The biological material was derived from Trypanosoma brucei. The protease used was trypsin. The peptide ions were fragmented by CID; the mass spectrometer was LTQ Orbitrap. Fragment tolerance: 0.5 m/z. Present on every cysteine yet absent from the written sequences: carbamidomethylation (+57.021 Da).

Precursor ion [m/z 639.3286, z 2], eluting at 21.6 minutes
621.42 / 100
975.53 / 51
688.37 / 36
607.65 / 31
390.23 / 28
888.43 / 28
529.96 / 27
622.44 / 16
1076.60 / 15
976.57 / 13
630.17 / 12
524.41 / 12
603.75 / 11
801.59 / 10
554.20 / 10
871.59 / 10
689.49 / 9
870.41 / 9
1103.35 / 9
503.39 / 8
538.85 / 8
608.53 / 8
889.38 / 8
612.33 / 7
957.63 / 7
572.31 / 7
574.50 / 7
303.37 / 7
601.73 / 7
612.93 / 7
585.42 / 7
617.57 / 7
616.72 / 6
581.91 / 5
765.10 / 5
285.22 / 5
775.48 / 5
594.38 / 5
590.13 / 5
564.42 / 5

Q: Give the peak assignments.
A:
mz,ion
975.53,y10
688.37,y7
390.23,y4 or b4
888.43,b9 or y9
529.96,y11-H2O^2+
1076.60,y11
976.57,y10 iso1
630.17,prec-H2O^2+
801.59,y8
871.59,b9-NH3 or y9-NH3
689.49,y7 iso1
870.41,b9-H2O
503.39,y5
538.85,y11^2+
572.31,b6-H2O
574.50,y6
775.48,b8

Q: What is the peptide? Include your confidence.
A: NSTSSINAISGAR [very high]

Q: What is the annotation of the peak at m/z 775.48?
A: The peak at m/z 775.48 belongs to b8, i.e. the first 8 residues (NSTSSINA), charge 1+.

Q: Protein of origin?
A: MYND-type domain-containing protein (Tb07.21H15.320, Q57XS7), residues 136 to 148.